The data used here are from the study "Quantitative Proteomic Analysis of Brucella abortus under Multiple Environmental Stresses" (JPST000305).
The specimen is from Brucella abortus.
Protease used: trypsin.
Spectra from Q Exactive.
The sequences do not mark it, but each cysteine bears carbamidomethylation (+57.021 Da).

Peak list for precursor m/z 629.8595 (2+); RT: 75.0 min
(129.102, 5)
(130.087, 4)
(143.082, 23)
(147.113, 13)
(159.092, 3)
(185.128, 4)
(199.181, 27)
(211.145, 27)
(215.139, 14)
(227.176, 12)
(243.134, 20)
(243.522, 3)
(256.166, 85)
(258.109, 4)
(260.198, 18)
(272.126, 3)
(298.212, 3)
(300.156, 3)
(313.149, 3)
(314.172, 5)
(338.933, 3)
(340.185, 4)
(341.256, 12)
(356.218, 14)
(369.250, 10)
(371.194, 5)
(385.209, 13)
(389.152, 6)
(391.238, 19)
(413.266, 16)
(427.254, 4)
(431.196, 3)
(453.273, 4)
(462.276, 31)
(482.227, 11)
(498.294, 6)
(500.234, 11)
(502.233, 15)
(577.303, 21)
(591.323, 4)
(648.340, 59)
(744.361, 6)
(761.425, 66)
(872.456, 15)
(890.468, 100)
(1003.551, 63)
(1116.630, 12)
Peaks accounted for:
m/z 129.102: y1-18
m/z 130.087: y1-17
m/z 143.082: b2
m/z 147.113: y1
m/z 185.128: int(AL)
m/z 199.181: int(LL-28)
m/z 215.139: int(LE-28)
m/z 227.176: int(LL)
m/z 243.134: int(LE)
m/z 256.166: b3
m/z 258.109: int(ADA)
m/z 260.198: y2
m/z 298.212: int(ALL)
m/z 300.156: int(IAD)
m/z 314.172: int(EIA)
m/z 341.256: a4
m/z 356.218: int(LLE)
m/z 369.250: b4
m/z 371.194: int(IADA)
m/z 389.152: int(ADAM)
m/z 391.238: y3
m/z 427.254: int(ALLE)
m/z 431.196: int(DAML)
m/z 462.276: y4
m/z 498.294: b5
m/z 577.303: y5
m/z 648.340: y6
m/z 761.425: y7
m/z 872.456: y8-18
m/z 890.468: y8
m/z 1003.551: y9
m/z 1116.630: y10
ID: AALLEIADAMLK (99%)
Molecular formula: C56H99N13O17S
Precursor error: +3.3 ppm
Bond coverage: 10 of 11
Source protein: CbbQ/NirQ/NorQ/GpvN family protein (BruAb2_0929, Q576W9)
Protein's organism: Brucella abortus
Order taken from the database: none